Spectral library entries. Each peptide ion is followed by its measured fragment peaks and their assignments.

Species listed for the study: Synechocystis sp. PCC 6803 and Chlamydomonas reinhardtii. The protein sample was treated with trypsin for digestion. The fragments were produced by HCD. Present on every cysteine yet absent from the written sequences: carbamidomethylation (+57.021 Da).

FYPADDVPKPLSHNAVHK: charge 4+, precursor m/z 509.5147
136.08;100 [imm. Y]
283.14;93 [a2]
120.08;89 [imm. F]
226.15;44 [int(PK)]
129.10;41 [y1-H2O]
226.27;36
1002.55;34 [y9]
141.10;32 [int(PA-CO)]
399.15;31 [int(PADD)]
614.35;30 [y11²⁺]
226.28;26
814.43;24 [y15²⁺]
501.78;24 [y9²⁺]
575.64;21 [y16³⁺]
498.22;20 [int(PADDV)]
169.10;18 [int(PA)]
284.17;14 [y2]
311.14;13 [b2]
779.91;12
284.13;12 [int(PAD)]
792.41;12 [y7]
605.34;11 [y11-H2O²⁺]
470.22;11
266.16;11 [y2-H2O]
778.91;10 [y14²⁺]
302.10;9 [int(ADD)]
719.38;9
568.32;8 [y5]
671.84;8
147.11;8 [y1]
432.23;8
130.09;7 [y1-NH3]
805.42;7 [y15-H2O²⁺]
569.97;7
1228.71;7
663.88;7 [y12²⁺]
705.38;6 [y6]
432.49;6
989.84;6
423.96;6
905.49;6 [y8]
646.31;6
215.10;6 [int(DV)]
1760.41;6
672.84;6
167.08;6
592.00;6
703.79;6
174.85;6
265.95;5
1535.80;5
136.95;5
517.66;5
ID confidence: very high

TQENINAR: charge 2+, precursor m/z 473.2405
716.37;100 [y6]
587.32;34 [y5]
230.11;25 [b2]
827.40;19 [y7-NH3]
360.20;19 [y3]
195.08;17
226.27;13
413.71;12 [y7-H2O²⁺]
175.12;9 [y1]
698.36;8 [y6-H2O]
343.17;6 [y3-NH3]
434.20;6
246.16;5 [y2]
844.43;5 [y7]
699.34;4 [y6-NH3]
212.10;4 [b2-H2O]
425.69;4
213.09;4 [b2-NH3]
202.12;3 [a2]
186.09;3 [int(NA)]
598.29;3
158.09;3 [y1-NH3]
727.34;3
355.12;3
425.19;3
395.12;2
241.08;2
855.39;2
404.71;2
244.09;2 [int(EN)]
483.27;2
809.39;2
258.11;2 [int(QE)]
570.30;2 [y5-NH3]
229.13;2 [y2-NH3]
359.16;2 [b3]
169.06;2
370.18;2
253.08;2
422.20;2
178.05;1
240.10;1 [int(QE-H2O)]
520.73;1
553.27;1
405.20;1
228.13;1 [int(NI)]
471.22;1 [int(ENIN)]
342.13;1 [b3-NH3]
663.28;1
168.06;1
200.14;1 [int(NI-CO)]
226.08;1 [int(EN-H2O)]
396.68;1
438.20;1
325.03;1
456.25;1 [y4-NH3]
416.68;1
453.21;1
124.28;1
731.67;1
968.51;1
290.35;1
331.38;1
186.42;1
ID confidence: very high

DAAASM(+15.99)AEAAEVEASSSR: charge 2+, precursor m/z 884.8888
226.27;100
226.28;56
1206.56;40 [y12]
1006.48;39 [y10]
935.44;37 [y9]
1135.52;36 [y11]
258.11;31 [b3]
187.07;24 [b2]
864.40;22 [y8]
636.30;18 [y6]
1441.62;16
735.36;15 [y7]
1447.64;14
1376.63;14 [y14-CH4SO]
1069.48;12 [b12-CH4SO]
545.20;11 [b6-H2O]
344.88;10
526.03;10
188.35;10
ID confidence: very high

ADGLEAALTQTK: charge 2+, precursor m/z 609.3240
226.28;100
861.46;61 [y8]
732.42;54 [y7]
244.09;51 [b3]
661.39;37 [y6]
477.27;30 [y4]
311.17;25
187.07;23 [b2]
590.35;21 [y5]
226.26;20
143.12;18 [int(GL-CO)]
329.18;17
376.22;16 [y3]
843.46;15 [y8-H2O]
171.11;12 [int(GL)]
248.16;10 [y2]
272.12;8 [int(EAA)]
159.08;8 [a2]
230.11;7 [int(TQ)]
826.19;7
1213.92;6
259.64;6
622.41;6
847.55;6
331.97;5
231.22;5
173.05;5 [int(DG)]
ID confidence: very high

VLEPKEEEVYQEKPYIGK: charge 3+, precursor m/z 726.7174
226.27;100
185.16;62 [a2]
919.47;45 [y15²⁺ 13C]
213.16;42 [b2]
577.33;35 [y5]
129.10;31 [y1-H2O]
918.97;30 [y15²⁺]
136.08;30 [imm. Y]
613.33;28
204.13;22 [y2]
834.47;20 [y7]
712.35;20 [int(PKEEEV)]
1125.59;18 [y9]
875.41;16
954.48;15 [b8]
650.33;15
612.98;14 [y15³⁺]
1053.54;13 [b9]
261.12;11 [int(PY)]
613.65;11
870.95;10 [y14²⁺ 13C]
705.43;10 [y6]
983.99;10
355.20;10 [int(EPK)]
974.99;10 [y16-NH3²⁺]
962.53;10 [y8]
823.38;9
226.15;9 [int(PK)]
1132.51;8
649.99;8
147.11;7 [y1]
806.40;7 [y13²⁺]
1224.66;7 [y10]
870.45;6 [y14²⁺]
186.12;6 [y2-H2O]
130.09;6 [y1-NH3]
494.23;6
233.13;6 [int(PY-CO)]
694.03;6
168.45;6
724.30;6
183.77;6
181.68;6
2079.86;6
317.22;5 [y3]
503.46;5
890.07;5
405.15;5
999.57;5
238.35;5
ID confidence: very high